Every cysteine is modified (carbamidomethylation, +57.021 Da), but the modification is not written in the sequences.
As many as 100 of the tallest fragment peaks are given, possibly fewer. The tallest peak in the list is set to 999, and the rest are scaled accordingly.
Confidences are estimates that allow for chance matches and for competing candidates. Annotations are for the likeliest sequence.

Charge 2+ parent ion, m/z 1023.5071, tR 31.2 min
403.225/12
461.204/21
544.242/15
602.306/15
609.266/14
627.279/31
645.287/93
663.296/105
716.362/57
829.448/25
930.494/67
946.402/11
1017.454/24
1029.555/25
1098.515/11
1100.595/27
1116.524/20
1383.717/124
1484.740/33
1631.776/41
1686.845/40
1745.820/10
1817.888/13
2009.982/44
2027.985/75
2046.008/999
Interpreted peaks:
- 403.23: y3
- 716.36: y6
- 829.45: y7
- 930.49: y8
- 1029.56: y9
- 1100.60: y10
- 1383.72: y13
- 1484.74: y14
- 1686.85: y16
- 461.20: b4
- 663.30: b6
- 946.40: b9
- 1017.45: b10
- 1116.52: b11
- 544.24: b5-H2O
- 645.29: b6-H2O
- 1098.52: b11-H2O
- 2046.01: precursor
Candidate: IMDTTTPDAAVTLNAQLDR [very high]
Modifications: none
Molecular formula: C85H144N24O32S
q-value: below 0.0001
Protein: Uncharacterized protein (PDIGIT_LOCUS10680, A0A9W4XXD6)
Location: 180-198
Species: Periconia digitata
Order taken from the database: I1-D3, P7-A9, N14-Q16, L17-R19

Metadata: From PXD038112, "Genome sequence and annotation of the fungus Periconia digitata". The sample originates from Periconia digitata. Experimental condition: strain: Y3 (CNCM I-4278); material: mycelium. Proteolysis was carried out with trypsin. Spectrometer: timsTOF Pro.